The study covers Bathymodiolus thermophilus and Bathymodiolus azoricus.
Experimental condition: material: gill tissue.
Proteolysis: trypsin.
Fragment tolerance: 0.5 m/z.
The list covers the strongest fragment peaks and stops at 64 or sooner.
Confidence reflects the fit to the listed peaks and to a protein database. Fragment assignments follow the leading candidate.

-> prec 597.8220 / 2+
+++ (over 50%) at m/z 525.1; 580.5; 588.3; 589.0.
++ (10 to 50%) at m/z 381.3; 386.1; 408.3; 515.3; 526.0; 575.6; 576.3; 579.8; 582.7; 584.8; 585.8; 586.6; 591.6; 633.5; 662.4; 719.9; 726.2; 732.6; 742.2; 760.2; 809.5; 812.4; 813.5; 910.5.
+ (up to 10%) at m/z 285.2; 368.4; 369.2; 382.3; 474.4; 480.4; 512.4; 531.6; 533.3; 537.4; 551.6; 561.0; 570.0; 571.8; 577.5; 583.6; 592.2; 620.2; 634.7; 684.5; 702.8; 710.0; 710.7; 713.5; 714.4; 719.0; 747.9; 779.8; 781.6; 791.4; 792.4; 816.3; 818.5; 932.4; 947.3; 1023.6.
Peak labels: 575.6 is y5+, 662.4 is y6+, 809.5 is y7+, 910.5 is y8+, 1023.6 is y9+, 512.4 is y9++, 285.2 is b3+, 386.1 is b4+, 533.3 is b5+, 620.2 is b6+, 947.3 is b9+, 791.4 is y7-H2O+, 792.4 is y7-NH3+, 515.3 is b5-H2O+, 816.3 is b8-H2O+, 589.0 is precursor-H2O++
Top hit: GNLTFSDVLTK
Confidence: 0.99
Molecular formula: C53H87N13O18
Calculated monoisotopic mass: 1193.6292 Da
Precursor error: +0.2 ppm
Bonds covered: 6 of 10
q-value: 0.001
Precursor neutral mass: 1193.629 Da
Stretches of unproven order: G1-N2, D7-L9, T10-K11